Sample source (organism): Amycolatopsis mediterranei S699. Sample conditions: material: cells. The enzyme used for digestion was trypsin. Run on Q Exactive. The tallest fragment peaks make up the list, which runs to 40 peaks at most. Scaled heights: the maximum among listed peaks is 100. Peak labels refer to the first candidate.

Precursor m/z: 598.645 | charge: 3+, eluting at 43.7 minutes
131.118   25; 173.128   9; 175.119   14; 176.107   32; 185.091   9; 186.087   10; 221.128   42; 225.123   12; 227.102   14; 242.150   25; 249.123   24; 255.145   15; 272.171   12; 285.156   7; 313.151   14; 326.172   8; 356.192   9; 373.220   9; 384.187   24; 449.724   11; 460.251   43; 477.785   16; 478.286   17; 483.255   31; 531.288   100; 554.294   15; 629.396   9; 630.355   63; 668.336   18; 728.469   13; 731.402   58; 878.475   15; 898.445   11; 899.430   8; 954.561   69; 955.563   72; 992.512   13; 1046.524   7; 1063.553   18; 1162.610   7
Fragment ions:
175.119  y1
185.091  internal-PS
186.087  internal-AN
221.128  a2
242.150  internal-AAV
249.123  b2
255.145  y2-17
272.171  y2
285.156  internal-VAN
313.151  internal-PSGA
356.192  y3-17
373.220  y3
384.187  internal-PSGAA
460.251  y4
483.255  internal-PSGAAV
531.288  y5
630.355  y6
731.402  y7
878.475  y8
898.445  b10-18
899.430  b10-17
992.512  y9
1046.524  y10-17
1063.553  y10
1162.610  y11
Peptide candidates:
1. FTPSGAAVANFTVASTPR, very likely, 95%
Modified residues: none
Theoretical neutral mass: 1792.9108 Da
Matched intensity: 63%
Cleavages seen: 12 of 17
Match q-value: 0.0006
Source protein: Single-stranded DNA-binding protein (RAM_47675, A0A9R0UKH7)